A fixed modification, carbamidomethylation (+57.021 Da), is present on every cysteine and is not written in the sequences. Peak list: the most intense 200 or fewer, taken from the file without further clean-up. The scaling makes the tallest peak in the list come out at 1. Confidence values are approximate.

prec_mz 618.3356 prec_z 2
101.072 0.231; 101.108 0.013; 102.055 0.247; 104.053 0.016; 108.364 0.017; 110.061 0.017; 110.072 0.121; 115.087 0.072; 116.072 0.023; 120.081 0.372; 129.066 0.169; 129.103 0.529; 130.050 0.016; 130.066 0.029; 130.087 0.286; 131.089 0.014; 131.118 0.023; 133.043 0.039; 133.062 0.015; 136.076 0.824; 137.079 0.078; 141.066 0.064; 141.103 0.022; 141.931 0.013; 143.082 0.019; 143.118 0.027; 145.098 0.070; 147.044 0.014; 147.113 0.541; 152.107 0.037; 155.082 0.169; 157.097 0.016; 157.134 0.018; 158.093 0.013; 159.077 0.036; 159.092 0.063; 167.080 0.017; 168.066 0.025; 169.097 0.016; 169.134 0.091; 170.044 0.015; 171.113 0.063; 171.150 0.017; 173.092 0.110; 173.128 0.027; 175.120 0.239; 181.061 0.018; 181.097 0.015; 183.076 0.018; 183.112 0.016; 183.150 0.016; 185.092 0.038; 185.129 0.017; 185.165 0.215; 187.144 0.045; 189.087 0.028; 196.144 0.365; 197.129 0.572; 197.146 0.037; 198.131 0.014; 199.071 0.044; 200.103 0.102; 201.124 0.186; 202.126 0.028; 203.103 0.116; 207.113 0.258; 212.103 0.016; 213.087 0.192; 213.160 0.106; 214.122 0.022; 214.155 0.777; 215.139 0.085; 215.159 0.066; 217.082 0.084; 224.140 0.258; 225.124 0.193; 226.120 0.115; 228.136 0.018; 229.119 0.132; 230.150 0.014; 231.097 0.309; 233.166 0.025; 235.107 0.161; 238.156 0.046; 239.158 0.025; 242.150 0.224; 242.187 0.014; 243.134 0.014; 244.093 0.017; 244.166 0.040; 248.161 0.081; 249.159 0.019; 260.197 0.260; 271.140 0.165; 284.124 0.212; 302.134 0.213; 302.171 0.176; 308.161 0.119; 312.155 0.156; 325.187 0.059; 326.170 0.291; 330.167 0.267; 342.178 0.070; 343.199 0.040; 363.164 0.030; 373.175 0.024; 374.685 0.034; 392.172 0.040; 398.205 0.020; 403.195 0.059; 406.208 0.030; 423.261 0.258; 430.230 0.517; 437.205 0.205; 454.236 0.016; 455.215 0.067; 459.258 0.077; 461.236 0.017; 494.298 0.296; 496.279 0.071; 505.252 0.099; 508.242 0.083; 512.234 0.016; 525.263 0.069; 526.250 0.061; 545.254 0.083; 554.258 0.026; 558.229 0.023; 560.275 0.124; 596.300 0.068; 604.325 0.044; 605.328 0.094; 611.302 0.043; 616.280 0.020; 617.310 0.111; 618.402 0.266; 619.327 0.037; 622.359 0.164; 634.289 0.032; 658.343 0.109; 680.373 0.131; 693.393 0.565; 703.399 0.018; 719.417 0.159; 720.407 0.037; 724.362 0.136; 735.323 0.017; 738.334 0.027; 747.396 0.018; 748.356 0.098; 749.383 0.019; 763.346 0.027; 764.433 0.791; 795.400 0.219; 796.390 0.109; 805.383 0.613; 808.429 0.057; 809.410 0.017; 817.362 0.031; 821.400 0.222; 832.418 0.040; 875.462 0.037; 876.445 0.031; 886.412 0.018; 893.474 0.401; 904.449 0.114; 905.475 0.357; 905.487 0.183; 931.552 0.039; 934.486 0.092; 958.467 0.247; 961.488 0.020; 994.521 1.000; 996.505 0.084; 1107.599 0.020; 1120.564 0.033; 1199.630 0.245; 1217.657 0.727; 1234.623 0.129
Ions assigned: 147.113 -> y1 +K | 260.197 -> y2 +L | 423.261 -> y3 +Y | 494.298 -> y4 +A | 622.359 -> y5 +Q | 693.393 -> y6 +A | 764.433 -> y7 +A | 893.474 -> y8 +E | 994.521 -> y9 +T | 1107.599 -> y10 +L | 242.150 -> b2 +QL | 343.199 -> b3 +T | 129.103 -> y1-18 | 130.087 -> y1-17 | 242.187 -> y2-18 | 605.328 -> y5-17 | 875.462 -> y8-18 | 876.445 -> y8-17 | 224.140 -> b2-18 | 225.124 -> b2-17 | 325.187 -> b3-18 | 326.170 -> b3-17 | 455.215 -> b4-17 | 525.263 -> b5-18 | 526.250 -> b5-17 | 596.300 -> b6-18 | 724.362 -> b7-18 | 795.400 -> b8-18 | 796.390 -> b8-17 | 958.467 -> b9-18 | 101.072 -> a1 | 214.155 -> a2 | 115.087 -> internal AA-28 | 143.082 -> internal AA | 187.144 -> internal LT-28 | 197.129 -> internal LT-18 | 200.103 -> internal AQ | 203.103 -> internal TE-28 | 207.113 -> internal AY-28 | 213.087 -> internal TE-18 | 215.139 -> internal LT | 231.097 -> internal TE | 235.107 -> internal AY | 271.140 -> internal AAQ | 284.124 -> internal TEA-18 | 302.134 -> internal TEA | 342.178 -> internal AAQA | 363.164 -> internal QAY | 373.175 -> internal TEAA | 101.108 -> imm(K) | 102.055 -> imm(E) | 136.076 -> imm(Y) | 131.089 -> y1-17 iso1 | 137.079 -> imm(Y) iso1 | 198.131 -> internal LT-18 iso1 | 215.159 -> a2 iso1
Proposed sequence: QLTEAAQAYLK, 99%
Share of listed intensity explained: 54%
Bond coverage: 10 of 10
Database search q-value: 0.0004
Protein match: Clathrin light chain (Tb10.61.1910, Q388C8)
Protein positions: 107-117
Taxon: Trypanosoma brucei

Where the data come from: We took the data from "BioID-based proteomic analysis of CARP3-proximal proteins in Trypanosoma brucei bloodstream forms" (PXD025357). Organism: Trypanosoma brucei. BioID streptavidin enrichment; short SDS-PAGE single band, reduction, alkylation, in-gel trypsin digest; nanoLC C18 108 min gradient on Q Exactive, positive mode, top-12 data-dependent HCD. Conditions of this sample: material: cells; time: bloodstream form. Protease for the digest: trypsin. These spectra were measured on Q Exactive. Processing: isotope clusters collapsed and converted to charge 1; other peaks left as measured.